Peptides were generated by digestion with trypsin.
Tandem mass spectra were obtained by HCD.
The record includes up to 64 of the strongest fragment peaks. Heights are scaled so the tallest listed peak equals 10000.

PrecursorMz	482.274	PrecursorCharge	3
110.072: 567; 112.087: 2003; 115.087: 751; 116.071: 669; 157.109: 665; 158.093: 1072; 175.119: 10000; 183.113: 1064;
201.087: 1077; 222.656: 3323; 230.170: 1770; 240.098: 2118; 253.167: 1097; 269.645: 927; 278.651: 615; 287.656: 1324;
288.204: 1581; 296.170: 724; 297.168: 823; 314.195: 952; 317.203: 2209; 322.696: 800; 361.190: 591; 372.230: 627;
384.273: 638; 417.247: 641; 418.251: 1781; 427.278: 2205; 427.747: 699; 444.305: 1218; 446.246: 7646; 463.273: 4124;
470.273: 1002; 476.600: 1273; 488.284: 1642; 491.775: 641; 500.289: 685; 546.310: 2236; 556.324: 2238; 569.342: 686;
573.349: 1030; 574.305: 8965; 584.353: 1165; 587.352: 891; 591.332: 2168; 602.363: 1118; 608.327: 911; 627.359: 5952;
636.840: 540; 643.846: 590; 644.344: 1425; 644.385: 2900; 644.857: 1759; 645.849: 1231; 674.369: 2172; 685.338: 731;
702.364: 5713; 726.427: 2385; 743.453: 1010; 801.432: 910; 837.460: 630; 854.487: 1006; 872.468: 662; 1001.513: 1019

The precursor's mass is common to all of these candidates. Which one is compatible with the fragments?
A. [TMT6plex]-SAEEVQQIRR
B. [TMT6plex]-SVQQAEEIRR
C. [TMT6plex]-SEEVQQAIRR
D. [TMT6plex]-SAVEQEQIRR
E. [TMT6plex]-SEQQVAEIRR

Pick E, [TMT6plex]-SEQQVAEIRR. Matches among the b and y ions: 5 for A, 7 for B, 8 for C, 5 for D and 16 for E.

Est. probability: 0.99
Identified fragments: 112.087 is Imm-R-NH3, 157.109 is y1-H2O+, 158.093 is y1-NH3+, 175.119 is y1+, 201.087 is internal-AE, 222.656 is y3++, 230.170 is cleaved tag, 314.195 is y2-NH3+, 317.203 is b1+, 322.696 is y5++, 372.230 is y6++, 418.251 is a2+, 427.278 is y3-NH3+, 427.747 is y7-NH3++, 444.305 is y3+, 446.246 is b2+, 470.273 is internal-AEIR, 476.600 is parent-NH3+++, 491.775 is y8-NH3++, 500.289 is y8++, 546.310 is a3+, 556.324 is y4-NH3+, 573.349 is y4+, 574.305 is b3+, 627.359 is y5-NH3+, 644.385 is y5+, 674.369 is a4+, 685.338 is b4-NH3+, 702.364 is b4+, 726.427 is y6-NH3+, 743.453 is y6+, 801.432 is b5+, 854.487 is y7-NH3+, 872.468 is b6+, 1001.513 is b7+